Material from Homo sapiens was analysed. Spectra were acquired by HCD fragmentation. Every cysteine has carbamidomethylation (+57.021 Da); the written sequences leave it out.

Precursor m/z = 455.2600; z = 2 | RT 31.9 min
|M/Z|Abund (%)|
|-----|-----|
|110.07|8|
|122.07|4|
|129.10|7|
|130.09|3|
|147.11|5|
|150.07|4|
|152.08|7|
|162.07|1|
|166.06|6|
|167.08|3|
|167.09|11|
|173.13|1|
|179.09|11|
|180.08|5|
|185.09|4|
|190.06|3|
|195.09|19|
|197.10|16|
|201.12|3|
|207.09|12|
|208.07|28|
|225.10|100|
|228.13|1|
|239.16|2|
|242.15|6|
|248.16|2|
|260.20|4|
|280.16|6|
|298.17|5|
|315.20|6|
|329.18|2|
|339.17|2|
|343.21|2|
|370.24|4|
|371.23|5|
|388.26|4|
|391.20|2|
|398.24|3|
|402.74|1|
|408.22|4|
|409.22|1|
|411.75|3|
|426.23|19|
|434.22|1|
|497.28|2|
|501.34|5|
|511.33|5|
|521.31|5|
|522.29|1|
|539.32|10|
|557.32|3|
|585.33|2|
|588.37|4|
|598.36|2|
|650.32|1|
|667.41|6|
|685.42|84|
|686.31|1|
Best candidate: SHPSLQLK [very strong, 99%]
Calculated mass: 908.5080 Da; Mass error: -2.8 ppm; Matched intensity: 70%; Cleavages seen: 7 of 7; Source protein: Interleukin-37 (IL37, Q9NZH6); Residues: 129-136; Observed mass: 908.505 Da
Ions assigned:
147.11  y1 +K
260.20  y2 +L
388.26  y3 +Q
501.34  y4 +L
588.37  y5 +S
685.42  y6 +P
343.21  y6^2
411.75  y7^2 +H
225.10  b2 +SH
650.32  b6
129.10  y1-18
130.09  y1-17
370.24  y3-18
371.23  y3-17
667.41  y6-18
402.74  y7-18^2
207.09  b2-18
197.10  a2
167.08  internal-PS-18
173.13  internal-SL-28
185.09  internal-PS
201.12  internal-SL
242.15  internal-LQ
280.16  internal-PSL-18
298.17  internal-PSL
329.18  internal-SLQ
426.23  internal-PSLQ
539.32  internal-PSLQL
110.07  imm. H